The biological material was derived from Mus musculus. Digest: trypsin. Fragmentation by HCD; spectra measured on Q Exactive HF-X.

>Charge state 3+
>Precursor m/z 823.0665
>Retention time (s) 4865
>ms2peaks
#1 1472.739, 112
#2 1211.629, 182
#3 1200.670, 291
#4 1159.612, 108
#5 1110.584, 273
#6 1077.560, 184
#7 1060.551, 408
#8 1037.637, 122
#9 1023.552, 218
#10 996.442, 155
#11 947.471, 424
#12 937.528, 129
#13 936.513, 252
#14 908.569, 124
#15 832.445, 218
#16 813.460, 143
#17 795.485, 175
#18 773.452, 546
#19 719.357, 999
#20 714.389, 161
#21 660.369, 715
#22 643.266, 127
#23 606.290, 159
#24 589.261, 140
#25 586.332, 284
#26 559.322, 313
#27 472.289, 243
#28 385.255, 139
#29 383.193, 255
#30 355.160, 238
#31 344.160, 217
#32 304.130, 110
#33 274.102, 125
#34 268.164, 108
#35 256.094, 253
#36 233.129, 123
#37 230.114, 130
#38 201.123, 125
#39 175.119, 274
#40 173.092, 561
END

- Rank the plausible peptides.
  ASYANVFGDAPYTSSYLTSSPIR - 99%

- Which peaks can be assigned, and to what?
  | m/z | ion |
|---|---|
| 175.12 | y1 |
| 304.13 | b3-H2O |
| 385.26 | y3 |
| 472.29 | y4 |
| 559.32 | y5 |
| 589.26 | b6-NH3 |
| 606.29 | b6 |
| 660.37 | y6 |
| 773.45 | y7 |
| 936.51 | y8 |
| 996.44 | b10 |
| 1023.55 | y9 |
| 1110.58 | y10 |
| 1211.63 | y11 |

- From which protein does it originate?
  Outer dense fiber protein 2 (Odf2, A3KGV1), residues 802 to 824.

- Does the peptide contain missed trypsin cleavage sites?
  Missed cleavages: none.

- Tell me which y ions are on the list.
  y1, y3, y4, y5, y6, y7, y8, y9, y10 and y11.